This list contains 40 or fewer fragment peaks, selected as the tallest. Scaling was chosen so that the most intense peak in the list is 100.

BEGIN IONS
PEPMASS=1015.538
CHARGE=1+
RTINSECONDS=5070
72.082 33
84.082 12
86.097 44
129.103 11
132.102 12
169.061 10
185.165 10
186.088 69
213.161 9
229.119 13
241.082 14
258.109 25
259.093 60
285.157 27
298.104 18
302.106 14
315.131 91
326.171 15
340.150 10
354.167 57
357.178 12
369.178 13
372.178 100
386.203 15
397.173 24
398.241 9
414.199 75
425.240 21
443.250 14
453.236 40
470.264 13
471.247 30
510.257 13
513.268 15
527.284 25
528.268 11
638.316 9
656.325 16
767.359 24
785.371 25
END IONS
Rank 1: EELVGQEVL 99%
Mods: none; Chemical formula: C44H74N10O17; Share of listed intensity explained: 75%; Bond coverage: 7 of 8; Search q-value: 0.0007; Protein: Phospholipase A and acyltransferase 3 (PLAAT3, P53816); Position in protein: 97-105; Organism: Homo sapiens; Neutral mass: 1014.531 Da
Explained peaks:
132.102  y1
259.093  b2
372.178  b3
471.247  b4
528.268  b5
656.325  b6
785.371  b7
213.161  y2-H2O
470.264  y4-H2O
527.284  y5-H2O
453.236  b4-H2O
510.257  b5-H2O
638.316  b6-H2O
767.359  b7-H2O
443.250  a4
186.088  int. GQ
229.119  int. EV
258.109  int. QE
285.157  int. VGQ
315.131  int. GQE
357.178  int. QEV
398.241  int. LVGQ
414.199  int. VGQE
72.082  imm V
86.097  imm L/I

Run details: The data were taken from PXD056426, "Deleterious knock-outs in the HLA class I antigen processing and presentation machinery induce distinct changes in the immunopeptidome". The material is from Homo sapiens. Sample details: strain: HAP1; material: cultured cells; extract: HLA class I immunopeptides (W6/32 immunoprecipitation). The samples were not digested with a protease. MS instrument: Q Exactive HF | fragmentation: HCD.